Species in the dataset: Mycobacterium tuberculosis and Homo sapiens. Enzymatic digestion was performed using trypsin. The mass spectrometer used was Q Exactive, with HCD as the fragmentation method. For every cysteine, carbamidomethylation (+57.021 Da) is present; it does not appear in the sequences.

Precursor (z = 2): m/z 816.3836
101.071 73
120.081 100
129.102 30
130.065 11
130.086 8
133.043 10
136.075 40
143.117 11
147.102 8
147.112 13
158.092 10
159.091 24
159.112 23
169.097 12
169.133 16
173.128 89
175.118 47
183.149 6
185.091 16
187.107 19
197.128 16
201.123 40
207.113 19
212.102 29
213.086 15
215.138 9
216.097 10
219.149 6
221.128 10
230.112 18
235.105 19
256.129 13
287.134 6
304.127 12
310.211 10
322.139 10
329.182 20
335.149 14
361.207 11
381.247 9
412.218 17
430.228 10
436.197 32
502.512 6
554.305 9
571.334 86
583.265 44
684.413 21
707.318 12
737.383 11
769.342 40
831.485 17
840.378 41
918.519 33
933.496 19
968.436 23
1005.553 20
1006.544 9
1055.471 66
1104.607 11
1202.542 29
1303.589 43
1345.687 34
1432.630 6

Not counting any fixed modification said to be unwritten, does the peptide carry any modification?
The answer is no.

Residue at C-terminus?
Arginine, written R.

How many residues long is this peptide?
Peptide length = 13 residues.

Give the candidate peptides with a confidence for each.
SLQTFSQAWFTCR
Certainty: 0.99
Not ruled out: none close

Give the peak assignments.
ion	m/z
y1	175.118
y2	335.149
y3	436.197
y4	583.265
y5	769.342
y6	840.378
y7	968.436
y8	1055.471
y9	1202.542
y10	1303.589
b2	201.123
b3	329.182
b4	430.228
y1-NH3	158.092
y11-H2O 2+	707.318
b4-H2O	412.218
a2	173.128
internal FS-CO	207.113
internal QT-H2O	212.102
internal SQ	216.097
internal QT	230.112
internal FS	235.105
internal SQA	287.134
imm. Q	101.071
imm. F	120.081
imm. C(cam)	133.043
imm. W	159.091

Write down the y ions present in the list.
y1, y2, y3, y4, y5, y6, y7, y8, y9 and y10.

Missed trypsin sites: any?
None.

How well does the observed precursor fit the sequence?
The computed m/z is 816.3854; the error is therefore -2.2 ppm.

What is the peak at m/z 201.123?
m/z 201.123 is due to b2, that is, the first 2 residues (SL), charge 1+.